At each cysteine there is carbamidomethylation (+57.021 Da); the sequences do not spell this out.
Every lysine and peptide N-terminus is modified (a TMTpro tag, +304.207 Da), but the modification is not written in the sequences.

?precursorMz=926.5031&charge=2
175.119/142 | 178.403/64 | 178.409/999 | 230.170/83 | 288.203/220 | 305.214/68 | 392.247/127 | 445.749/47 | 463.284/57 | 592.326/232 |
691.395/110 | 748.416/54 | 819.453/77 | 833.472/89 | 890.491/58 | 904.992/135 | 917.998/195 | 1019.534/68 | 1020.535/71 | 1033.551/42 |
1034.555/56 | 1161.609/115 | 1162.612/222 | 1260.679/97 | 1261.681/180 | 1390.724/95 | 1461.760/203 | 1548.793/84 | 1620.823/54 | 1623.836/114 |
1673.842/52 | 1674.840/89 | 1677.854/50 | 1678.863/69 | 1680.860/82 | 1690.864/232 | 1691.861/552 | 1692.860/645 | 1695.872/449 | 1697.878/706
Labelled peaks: 175.12 = y1, 288.20 = y2, 833.47 = y7, 1033.55 = y9, 1161.61 = y11, 1260.68 = y12, 392.25 = b1, 463.28 = b2, 592.33 = b3, 691.40 = b4, 748.42 = b5, 819.45 = b6, 890.49 = b7, 1019.53 = b8, 918.00 = precursor-NH3(2+), 305.21 = intact tag, 1020.54 = b8 iso1
Top hit: SAEVGAAETTLTELR
How sure: 0.99
Also possible: none
Modified residues: only the fixed ones | Theoretical neutral mass: 1850.9910 Da | Cleavages seen: 10 of 14 | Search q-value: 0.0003 | Protein: Keratin, type I cytoskeletal 18 (KRT18, P05783) | Organism: Homo sapiens | Termini: one end was not made by the enzyme | Residues whose order the peaks leave open: T9-E13

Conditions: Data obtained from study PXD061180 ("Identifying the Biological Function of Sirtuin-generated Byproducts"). Sampled organism(s): Homo sapiens. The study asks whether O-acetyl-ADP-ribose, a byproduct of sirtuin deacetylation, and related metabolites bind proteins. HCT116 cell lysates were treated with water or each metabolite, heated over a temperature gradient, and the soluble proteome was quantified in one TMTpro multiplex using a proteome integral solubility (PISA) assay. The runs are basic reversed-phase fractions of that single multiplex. Recorded for this sample: strain: HCT116; material: cell lysate; extract: soluble fraction after 48-58 °C heat gradient; multiplexed treatments: water control, O-acetyl-ADP-ribose, ADP-ribose, nicotinamide, NAD, AMP (1 mM each). Protein digestion was performed with trypsin. Measured on Orbitrap Fusion Lumos (HCD).